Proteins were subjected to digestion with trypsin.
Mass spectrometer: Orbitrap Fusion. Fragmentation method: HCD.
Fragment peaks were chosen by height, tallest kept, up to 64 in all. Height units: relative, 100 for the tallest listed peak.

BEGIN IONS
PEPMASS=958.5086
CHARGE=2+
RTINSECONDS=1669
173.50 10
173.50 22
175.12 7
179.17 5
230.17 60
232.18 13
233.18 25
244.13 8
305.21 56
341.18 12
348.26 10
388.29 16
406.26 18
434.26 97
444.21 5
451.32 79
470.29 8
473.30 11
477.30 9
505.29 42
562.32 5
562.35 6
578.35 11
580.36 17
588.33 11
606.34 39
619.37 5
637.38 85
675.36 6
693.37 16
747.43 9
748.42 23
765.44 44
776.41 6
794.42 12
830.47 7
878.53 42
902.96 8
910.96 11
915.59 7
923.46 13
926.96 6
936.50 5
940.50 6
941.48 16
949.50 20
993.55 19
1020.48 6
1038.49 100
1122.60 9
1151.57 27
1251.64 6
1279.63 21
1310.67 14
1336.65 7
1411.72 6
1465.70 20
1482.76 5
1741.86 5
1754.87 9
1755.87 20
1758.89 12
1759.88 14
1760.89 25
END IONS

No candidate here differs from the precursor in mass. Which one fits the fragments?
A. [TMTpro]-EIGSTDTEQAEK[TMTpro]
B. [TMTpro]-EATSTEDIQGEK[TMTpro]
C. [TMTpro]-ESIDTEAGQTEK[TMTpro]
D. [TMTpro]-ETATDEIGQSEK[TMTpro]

B, peptide [TMTpro]-EATSTEDIQGEK[TMTpro]. b and y ions matched: 6 for A, 21 for B, 6 for C and 8 for D.

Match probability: 0.99
Peak assignments:
451.32 y1+
580.36 y2+
637.38 y3+
765.44 y4+
878.53 y5+
993.55 y6+
1122.60 y7+
1310.67 y9+
1411.72 y10+
1482.76 y11+
434.26 b1+
505.29 b2+
606.34 b3+
693.37 b4+
794.42 b5+
923.46 b6+
1038.49 b7+
1151.57 b8+
1279.63 b9+
1336.65 b10+
1465.70 b11+
562.35 y2-H2O+
619.37 y3-H2O+
747.43 y4-H2O+
748.42 y4-NH3+
588.33 b3-H2O+
675.36 b4-H2O+
776.41 b5-H2O+
1020.48 b7-H2O+
406.26 a1+
477.30 a2+
578.35 a3+
1251.64 a9+
949.50 prec-H2O++
305.21 tag ion